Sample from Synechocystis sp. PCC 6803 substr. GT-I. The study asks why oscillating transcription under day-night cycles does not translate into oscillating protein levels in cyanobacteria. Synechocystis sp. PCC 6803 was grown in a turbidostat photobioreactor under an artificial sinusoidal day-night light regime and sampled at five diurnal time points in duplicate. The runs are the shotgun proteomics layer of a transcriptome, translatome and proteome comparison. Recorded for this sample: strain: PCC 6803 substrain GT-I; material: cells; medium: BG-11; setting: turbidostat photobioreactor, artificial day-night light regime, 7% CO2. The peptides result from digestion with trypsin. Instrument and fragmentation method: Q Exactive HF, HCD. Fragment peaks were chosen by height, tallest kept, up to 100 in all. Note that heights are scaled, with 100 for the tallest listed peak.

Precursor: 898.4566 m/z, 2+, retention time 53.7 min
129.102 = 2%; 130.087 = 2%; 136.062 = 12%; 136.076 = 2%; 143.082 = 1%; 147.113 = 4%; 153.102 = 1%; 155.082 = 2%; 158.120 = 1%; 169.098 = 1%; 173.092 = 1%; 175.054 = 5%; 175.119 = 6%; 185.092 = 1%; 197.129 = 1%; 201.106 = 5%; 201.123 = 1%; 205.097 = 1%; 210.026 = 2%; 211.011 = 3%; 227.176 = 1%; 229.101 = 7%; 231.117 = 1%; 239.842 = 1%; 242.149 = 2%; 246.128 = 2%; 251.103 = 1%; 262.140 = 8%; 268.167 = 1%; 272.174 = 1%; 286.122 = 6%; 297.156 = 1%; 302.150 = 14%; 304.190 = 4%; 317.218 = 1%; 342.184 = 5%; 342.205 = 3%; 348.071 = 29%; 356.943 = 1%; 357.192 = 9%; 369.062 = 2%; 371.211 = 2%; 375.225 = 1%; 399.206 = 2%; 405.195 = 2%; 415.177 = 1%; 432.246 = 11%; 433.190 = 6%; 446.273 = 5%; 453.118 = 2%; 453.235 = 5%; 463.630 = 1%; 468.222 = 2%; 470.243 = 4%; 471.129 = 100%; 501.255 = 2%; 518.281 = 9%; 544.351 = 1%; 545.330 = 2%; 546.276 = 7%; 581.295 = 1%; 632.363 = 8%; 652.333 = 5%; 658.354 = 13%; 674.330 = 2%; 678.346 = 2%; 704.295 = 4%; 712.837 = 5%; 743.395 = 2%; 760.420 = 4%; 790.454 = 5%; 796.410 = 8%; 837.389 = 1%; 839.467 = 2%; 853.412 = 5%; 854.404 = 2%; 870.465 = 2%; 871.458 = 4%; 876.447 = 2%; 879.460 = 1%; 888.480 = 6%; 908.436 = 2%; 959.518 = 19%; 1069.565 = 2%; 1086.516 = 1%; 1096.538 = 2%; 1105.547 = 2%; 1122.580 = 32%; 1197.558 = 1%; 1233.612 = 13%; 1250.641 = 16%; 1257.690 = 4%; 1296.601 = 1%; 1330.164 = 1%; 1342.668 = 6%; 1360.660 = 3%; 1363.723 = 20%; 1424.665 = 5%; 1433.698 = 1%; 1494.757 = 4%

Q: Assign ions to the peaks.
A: 1122.580 [y10] | 1363.723 [y12] | 959.518 [y9] | 1250.641 [y11] | 302.150 [b3] | 1233.612 [y11-NH3] | 432.246 [y4] | 518.281 [a5] | 796.410 [y14(2+)] | 632.363 [y6] | 262.140 [y2] | 546.276 [b5] | 888.480 [y8] | 286.122 [internal GPM] | 433.190 [b4] | 342.184 [internal PML] | 470.243 [internal PMLQ] | 147.113 [y1] | 871.458 [y8-NH3] | 760.420 [y7] | 1494.757 [y13] | 545.330 [y5] | 674.330 [b6] | 136.076 [Imm-Y] | 129.102 [y1-H2O] | 405.195 [a4] | 130.087 [y1-NH3] | 399.206 [internal GPML] | 743.395 [y7-NH3] | 870.465 [y8-H2O] | 908.436 [b8] | 1105.547 [y10-NH3] | 205.097 [b2] | 375.225 [y3] | 415.177 [b4-H2O]

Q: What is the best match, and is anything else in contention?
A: FGPMLQYAQQSLGIDK
Probability correct: 0.99
Other possibilities: none in contention

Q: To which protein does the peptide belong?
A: tRNA-specific 2-thiouridylase MnmA (mnmA, P73755), residues 101 to 116.